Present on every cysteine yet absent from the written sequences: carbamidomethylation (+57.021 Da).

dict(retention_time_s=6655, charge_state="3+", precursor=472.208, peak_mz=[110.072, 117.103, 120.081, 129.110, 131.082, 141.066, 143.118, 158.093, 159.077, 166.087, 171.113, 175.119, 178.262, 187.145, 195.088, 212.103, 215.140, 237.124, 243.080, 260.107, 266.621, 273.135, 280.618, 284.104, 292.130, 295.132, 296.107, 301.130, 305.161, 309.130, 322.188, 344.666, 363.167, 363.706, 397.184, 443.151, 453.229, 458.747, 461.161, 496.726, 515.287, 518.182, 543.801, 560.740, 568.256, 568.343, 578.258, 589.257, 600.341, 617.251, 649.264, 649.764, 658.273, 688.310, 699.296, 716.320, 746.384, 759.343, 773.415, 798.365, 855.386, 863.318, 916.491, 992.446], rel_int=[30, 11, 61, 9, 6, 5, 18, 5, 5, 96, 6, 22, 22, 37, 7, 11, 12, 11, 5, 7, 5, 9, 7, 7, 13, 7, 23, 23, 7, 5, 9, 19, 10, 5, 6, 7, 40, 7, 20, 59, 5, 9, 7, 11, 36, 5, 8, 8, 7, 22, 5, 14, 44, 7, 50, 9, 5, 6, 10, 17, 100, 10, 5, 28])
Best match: VCYHGVMDMFR [0.99]
Modified residues: only the fixed ones
Molecular formula: C61H91N17O16S3
Matched intensity: 60%
Bonds covered: 10 of 10
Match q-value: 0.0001
Organism: Rhizobium etli
Precursor neutral mass: 1413.602 Da
Matched peaks:
175.119	y1
322.188	y2
453.229	y3
568.256	y4
699.296	y5
798.365	y6
855.386	y7
992.446	y8
496.726	y8²⁺
578.258	y9²⁺
658.273	y10²⁺
260.107	b2
280.618	b4²⁺
617.251	b5
309.130	b5²⁺
716.320	b6
158.093	y1-NH3
305.161	y2-NH3
649.264	y10-H2O²⁺
649.764	y10-NH3²⁺
589.257	a5
195.088	int(HG)
273.135	int(YH-CO)
301.130	int(YH)
461.161	int(CYH)
518.182	int(CYHG)
110.072	H immonium
120.081	F immonium

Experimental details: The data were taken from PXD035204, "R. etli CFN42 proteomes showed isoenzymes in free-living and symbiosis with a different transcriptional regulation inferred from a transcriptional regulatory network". The sample derives from Rhizobium etli CFN 42. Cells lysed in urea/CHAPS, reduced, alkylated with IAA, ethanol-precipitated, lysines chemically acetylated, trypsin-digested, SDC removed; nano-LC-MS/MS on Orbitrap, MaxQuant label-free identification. Experimental condition: strain: CFN42; material: free-living cells; setting: free-living culture; time: 6 h growth; medium: minimal medium with ammonium chloride and succinate. Proteins were digested with trypsin. Measured on LTQ (HCD).